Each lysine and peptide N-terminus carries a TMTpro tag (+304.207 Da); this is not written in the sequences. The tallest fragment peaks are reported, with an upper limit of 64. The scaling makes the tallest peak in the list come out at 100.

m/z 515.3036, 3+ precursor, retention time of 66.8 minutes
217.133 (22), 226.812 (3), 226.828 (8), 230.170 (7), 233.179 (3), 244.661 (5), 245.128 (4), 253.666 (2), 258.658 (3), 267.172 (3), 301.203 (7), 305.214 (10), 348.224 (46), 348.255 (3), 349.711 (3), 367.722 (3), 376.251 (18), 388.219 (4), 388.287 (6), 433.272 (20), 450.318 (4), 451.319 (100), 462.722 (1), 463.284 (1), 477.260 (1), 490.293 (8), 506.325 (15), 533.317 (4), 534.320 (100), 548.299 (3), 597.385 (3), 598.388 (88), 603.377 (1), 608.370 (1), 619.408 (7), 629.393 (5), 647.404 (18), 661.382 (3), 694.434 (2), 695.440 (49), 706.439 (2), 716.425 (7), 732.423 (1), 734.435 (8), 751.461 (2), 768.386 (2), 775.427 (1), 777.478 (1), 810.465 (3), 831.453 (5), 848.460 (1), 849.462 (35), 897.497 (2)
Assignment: AGTISDPFK [near certain, 99%]
Calculated monoisotopic mass: 1542.8903 Da
Mass error: -0.9 ppm
Intensity explained: 85%
Backbone bonds with an ion: 8 of 8
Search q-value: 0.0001
Taxon: Bdellovibrio bacteriovorus
Precursor neutral mass: 1542.889 Da
Identified fragments:
217.133 22 internal-PF-CO
226.812 3 ?
226.828 8 ?
230.170 7 ?
233.179 3 ?
244.661 5 ?
245.128 4 internal-PF
253.666 2 ?
258.658 3 ?
267.172 3 ?
301.203 7 ?
305.214 10 intact tag
348.224 46 y3²⁺
348.255 3 a1
349.711 3 ?
367.722 3 ?
376.251 18 b1
388.219 4 ?
388.287 6 ?
433.272 20 b2
450.318 4 ?
451.319 100 y1
462.722 1 ?
463.284 1 ?
477.260 1 ?
490.293 8 ?
506.325 15 a3
533.317 4 ?
534.320 100 b3
548.299 3 ?
597.385 3 ?
598.388 88 y2
603.377 1 ?
608.370 1 ?
619.408 7 a4
629.393 5 b4-H2O
647.404 18 b4
661.382 3 ?
694.434 2 ?
695.440 49 y3
706.439 2 a5
716.425 7 b5-H2O
732.423 1 ?
734.435 8 b5
751.461 2 ?
768.386 2 ?
775.427 1 ?
777.478 1 ?
810.465 3 y4
831.453 5 b6-H2O
848.460 1 ?
849.462 35 b6
897.497 2 y5

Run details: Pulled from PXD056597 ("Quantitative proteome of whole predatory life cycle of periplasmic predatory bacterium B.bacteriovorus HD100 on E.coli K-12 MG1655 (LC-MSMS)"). Organism: Bdellovibrio bacteriovorus HD100. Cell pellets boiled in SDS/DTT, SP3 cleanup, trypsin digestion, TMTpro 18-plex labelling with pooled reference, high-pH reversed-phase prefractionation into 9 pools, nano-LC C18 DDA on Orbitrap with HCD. Conditions of this sample: strain: HD100 and K-12 MG1655; material: cell pellet; genotype: wild type; medium: Ca/HEPES buffer. Digestion was done with trypsin. For these measurements the instrument was Orbitrap Fusion Lumos.